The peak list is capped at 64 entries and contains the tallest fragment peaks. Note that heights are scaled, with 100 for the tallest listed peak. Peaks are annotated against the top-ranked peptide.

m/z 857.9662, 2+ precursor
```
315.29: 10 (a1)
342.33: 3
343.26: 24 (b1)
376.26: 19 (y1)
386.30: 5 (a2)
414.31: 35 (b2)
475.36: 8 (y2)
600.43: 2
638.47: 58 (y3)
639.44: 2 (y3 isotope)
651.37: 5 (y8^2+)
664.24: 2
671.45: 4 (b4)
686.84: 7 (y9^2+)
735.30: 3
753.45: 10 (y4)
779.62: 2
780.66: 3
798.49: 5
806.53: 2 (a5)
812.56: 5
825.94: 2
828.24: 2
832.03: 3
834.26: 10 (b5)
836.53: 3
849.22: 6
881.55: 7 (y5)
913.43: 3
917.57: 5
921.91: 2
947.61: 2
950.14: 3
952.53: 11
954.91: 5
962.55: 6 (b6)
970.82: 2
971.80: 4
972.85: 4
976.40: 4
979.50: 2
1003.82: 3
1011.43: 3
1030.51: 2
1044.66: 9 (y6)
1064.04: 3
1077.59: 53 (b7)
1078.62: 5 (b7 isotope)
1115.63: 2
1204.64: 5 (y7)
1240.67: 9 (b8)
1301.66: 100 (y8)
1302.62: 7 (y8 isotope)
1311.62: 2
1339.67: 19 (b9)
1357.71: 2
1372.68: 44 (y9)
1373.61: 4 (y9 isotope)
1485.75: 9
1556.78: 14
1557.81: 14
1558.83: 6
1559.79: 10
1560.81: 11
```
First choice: [TMT6plex]-IAPC[Carbamidomethyl]YQDYVK[TMT6plex]
Conf.: firm, 99%
Formula: C73[13C]8H125N15[15N]2O21S
Share of listed intensity explained: 73%
Protein: Integrin alpha-4 (ITGA4, P13612)
Observed mass: 1713.918 Da

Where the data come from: The sample was sourced from Homo sapiens. The sample: run type: fraction series; strain: Jurkat; material: cells; health: T-cell acute lymphoblastic leukemia cell line; time: 4 hours; tmt channels: vehicle (DMSO) x3, ALV1 1 µM, ALV2 1 µM; fraction: 7. The enzyme used for digestion was trypsin. The mass spectrometer used was Orbitrap Fusion Lumos, with CID as the fragmentation method. Fragment m/z values are accurate only to about 0.5.